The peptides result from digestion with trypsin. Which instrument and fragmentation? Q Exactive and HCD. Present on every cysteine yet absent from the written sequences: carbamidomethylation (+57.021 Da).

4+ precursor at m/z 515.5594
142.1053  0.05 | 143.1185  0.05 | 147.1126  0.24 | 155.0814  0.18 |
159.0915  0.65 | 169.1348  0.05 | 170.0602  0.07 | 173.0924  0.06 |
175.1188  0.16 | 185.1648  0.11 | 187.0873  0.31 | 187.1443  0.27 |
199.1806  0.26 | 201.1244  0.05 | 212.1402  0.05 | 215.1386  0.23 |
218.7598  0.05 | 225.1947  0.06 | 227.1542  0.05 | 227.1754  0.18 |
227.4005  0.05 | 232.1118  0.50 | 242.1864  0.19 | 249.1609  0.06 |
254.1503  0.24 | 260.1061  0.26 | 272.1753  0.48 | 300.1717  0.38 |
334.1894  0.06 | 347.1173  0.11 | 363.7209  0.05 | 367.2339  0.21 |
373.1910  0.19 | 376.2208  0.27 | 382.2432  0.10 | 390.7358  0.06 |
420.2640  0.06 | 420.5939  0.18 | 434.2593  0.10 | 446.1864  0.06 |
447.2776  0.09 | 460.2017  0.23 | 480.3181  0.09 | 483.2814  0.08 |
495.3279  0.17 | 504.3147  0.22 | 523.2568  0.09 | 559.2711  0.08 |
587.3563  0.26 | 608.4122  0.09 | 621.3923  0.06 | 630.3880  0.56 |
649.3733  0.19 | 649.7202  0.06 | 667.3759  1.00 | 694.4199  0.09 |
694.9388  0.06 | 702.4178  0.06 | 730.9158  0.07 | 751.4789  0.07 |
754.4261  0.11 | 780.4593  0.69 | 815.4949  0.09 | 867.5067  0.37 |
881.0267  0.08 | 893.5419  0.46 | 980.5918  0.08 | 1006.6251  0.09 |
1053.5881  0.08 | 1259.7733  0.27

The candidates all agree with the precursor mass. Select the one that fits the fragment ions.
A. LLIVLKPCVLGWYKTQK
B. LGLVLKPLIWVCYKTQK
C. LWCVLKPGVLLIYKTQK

Pick C, LWCVLKPGVLLIYKTQK. Matched b and y ions by option: 7 for A, 6 for B and 19 for C.

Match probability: 0.99
Annotated peaks:
667.3759,y5
780.4593,y6
159.0915,imm W
630.3880,y11++
232.1118,CV-CO internal
272.1753,a2
893.5419,y7
300.1717,b2
376.2208,y3
1259.7733,y11
199.1806,LL-CO internal
260.1061,CV internal
587.3563,y15+++
147.1126,y1
254.1503,PGV internal
460.2017,b3
504.3147,y4
367.2339,PGVL internal
242.1864,LK internal
373.1910,CVL internal
649.3733,y16+++
227.1754,LL internal
155.0814,PG internal
420.5939,y11+++
347.1173,WC internal
382.2432,KPGV internal
447.2776,y7++
480.3181,PGVLL internal
1006.6251,y8
559.2711,b4
1053.5881,b9
390.7358,y6++
621.3923,y11-H2O++
446.1864,WCV internal
334.1894,y5++